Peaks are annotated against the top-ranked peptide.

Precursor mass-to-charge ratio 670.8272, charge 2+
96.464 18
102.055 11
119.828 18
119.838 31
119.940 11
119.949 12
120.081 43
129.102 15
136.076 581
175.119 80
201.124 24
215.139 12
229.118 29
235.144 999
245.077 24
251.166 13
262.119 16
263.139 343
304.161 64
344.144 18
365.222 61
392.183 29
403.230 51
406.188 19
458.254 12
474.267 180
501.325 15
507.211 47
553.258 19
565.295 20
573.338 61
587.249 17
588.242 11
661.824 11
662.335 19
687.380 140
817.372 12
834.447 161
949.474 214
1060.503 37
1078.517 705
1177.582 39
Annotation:
175.119: y1 +R
304.161: y2 +E
403.230: y3 +V
474.267: y4 +A
573.338: y5 +V
687.380: y6 +N
834.447: y7 +F
949.474: y8 +D
1078.517: y9 +E
1177.582: y10 +V
263.139: b2 +YV
392.183: b3 +E
507.211: b4 +D
1060.503: y9-H2O
235.144: a2
661.824: prec-H2O(2+)
201.124: int VE-CO
229.118: int VE
245.077: int ED
262.119: int FN
344.144: int VED
102.055: imm. E
120.081: imm. F
136.076: imm. Y
Putative IDs: {"YVEDFNVAVER": "firm"}
Molecular formula: C60H89N15O20
Calculated monoisotopic mass: 1339.6408 Da
Mass error: -0.7 ppm
Share of listed intensity explained: 92%
Bonds covered: 10 of 10
From protein: Cytochrome P450 (WBGene00272567, A0A2A6CJT6)
Protein positions: 198-208
Residues the ladder does not order: none

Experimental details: The study covers Caenorhabditis briggsae and Pristionchus pacificus. Conditions of this sample: material: whole animals (gravid adults); genotype: wild type; treatment: IgG control (rabbit IgG); time: adult; extract: immunoprecipitation. The sample was digested using trypsin. Note that the data were acquired on Q Exactive Plus with HCD fragmentation.